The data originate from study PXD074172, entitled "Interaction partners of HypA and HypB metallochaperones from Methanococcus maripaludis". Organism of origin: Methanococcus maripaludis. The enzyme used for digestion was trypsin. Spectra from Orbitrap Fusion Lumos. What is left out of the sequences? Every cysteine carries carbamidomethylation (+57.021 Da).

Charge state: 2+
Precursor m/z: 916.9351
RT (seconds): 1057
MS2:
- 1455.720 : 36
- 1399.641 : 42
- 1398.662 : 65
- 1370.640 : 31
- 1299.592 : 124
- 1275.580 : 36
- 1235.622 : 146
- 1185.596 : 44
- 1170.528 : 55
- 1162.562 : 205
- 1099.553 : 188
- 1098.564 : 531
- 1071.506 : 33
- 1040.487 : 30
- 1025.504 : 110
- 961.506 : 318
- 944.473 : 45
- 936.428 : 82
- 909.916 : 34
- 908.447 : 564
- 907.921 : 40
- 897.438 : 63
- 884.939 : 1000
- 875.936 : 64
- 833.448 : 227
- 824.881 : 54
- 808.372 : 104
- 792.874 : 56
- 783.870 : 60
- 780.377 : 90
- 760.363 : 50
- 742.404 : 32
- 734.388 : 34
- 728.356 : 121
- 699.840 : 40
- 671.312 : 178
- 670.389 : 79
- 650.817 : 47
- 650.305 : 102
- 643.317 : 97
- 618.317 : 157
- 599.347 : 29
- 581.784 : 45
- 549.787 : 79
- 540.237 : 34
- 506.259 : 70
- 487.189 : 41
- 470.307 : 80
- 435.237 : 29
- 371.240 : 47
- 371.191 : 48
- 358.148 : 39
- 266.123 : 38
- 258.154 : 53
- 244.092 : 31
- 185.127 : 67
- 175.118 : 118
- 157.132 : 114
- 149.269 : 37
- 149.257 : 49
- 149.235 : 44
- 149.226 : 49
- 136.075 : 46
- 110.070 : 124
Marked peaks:
110.070: imm H
136.075: imm Y
157.132: a2+
175.118: y1+
185.127: b2+
258.154: y2-CH4SO+
358.148: int. GYH
371.191: b4+
371.240: y3-CH4SO+
435.237: y3+
470.307: y4-CH4SO+
487.189: int. EGYH
549.787: y9-CH4SO++
581.784: y9++
599.347: y5-CH4SO+
618.317: y10-CH4SO++
643.317: a6+
650.305: y10++
670.389: y6-CH4SO+
671.312: b6+
728.356: y12-CH4SO++
734.388: y6+
760.363: y12++
780.377: a7+
792.874: y13-CH4SO++
808.372: b7+
824.881: y13++
833.448: y7-CH4SO+
884.939: precursor-CH4SO++
897.438: y7+
907.921: precursor-H2O++
936.428: b8+
961.506: y8-CH4SO+
1025.504: y8+
1098.564: y9-CH4SO+
1162.562: y9+
1170.528: b10+
1235.622: y10-CH4SO+
1299.592: b11+
1370.640: a12+
1398.662: b12+
Candidates:
  AIEGYHHQYAEVIM[+15.9949]R, probability 0.99
Formula: C81H121N23O24S
Precursor mass error: -6.5 ppm
Share of listed intensity explained: 76%
Cleavages seen: 12 of 14
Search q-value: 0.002